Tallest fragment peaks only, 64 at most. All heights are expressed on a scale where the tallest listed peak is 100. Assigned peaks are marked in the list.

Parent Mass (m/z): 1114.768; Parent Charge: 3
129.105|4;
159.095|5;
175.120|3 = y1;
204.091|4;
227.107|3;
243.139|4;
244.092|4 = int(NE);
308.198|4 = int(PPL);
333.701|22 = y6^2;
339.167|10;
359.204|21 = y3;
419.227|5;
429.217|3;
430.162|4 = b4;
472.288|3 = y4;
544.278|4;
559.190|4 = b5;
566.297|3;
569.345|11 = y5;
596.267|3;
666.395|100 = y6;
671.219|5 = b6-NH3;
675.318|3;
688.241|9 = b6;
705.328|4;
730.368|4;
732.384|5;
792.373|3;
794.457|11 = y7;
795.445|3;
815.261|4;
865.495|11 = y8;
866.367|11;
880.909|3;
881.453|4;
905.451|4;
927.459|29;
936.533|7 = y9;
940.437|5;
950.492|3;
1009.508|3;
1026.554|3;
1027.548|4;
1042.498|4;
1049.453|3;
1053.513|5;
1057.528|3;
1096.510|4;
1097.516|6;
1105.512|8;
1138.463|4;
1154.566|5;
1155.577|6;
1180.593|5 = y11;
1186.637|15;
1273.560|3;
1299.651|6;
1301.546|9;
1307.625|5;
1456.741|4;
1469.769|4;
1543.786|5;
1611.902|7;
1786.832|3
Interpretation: ADNEEEPEENDDDWDDDEDEAAQPPLPSR
Probability: 0.90
Lower-ranked matches: nothing close
PTMs: none
Monoisotopic mass: 3341.2876 Da
Share of listed intensity explained: 47%
Backbone bonds with an ion: 12 of 28
Protein match: Actin-binding protein (ABP1, P15891)
Location: 426-454
Species: Saccharomyces cerevisiae
Precursor neutral mass: 3341.282 Da

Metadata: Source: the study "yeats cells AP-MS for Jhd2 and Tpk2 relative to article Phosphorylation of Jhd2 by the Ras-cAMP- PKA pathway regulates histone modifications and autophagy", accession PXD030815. Source organism: Saccharomyces cerevisiae. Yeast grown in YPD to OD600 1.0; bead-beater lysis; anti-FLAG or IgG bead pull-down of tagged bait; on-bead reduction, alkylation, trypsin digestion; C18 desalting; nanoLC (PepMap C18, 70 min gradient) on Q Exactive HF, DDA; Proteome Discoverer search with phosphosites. Experimental condition: material: affinity-purified protein complexes from cell lysate; medium: YPD rich medium; time: grown to OD600 1.0; extract: anti-FLAG or IgG bead affinity purification, on-bead trypsin digest. Protein cleavage by trypsin. The instrument was Q Exactive HF, and the fragmentation method was HCD.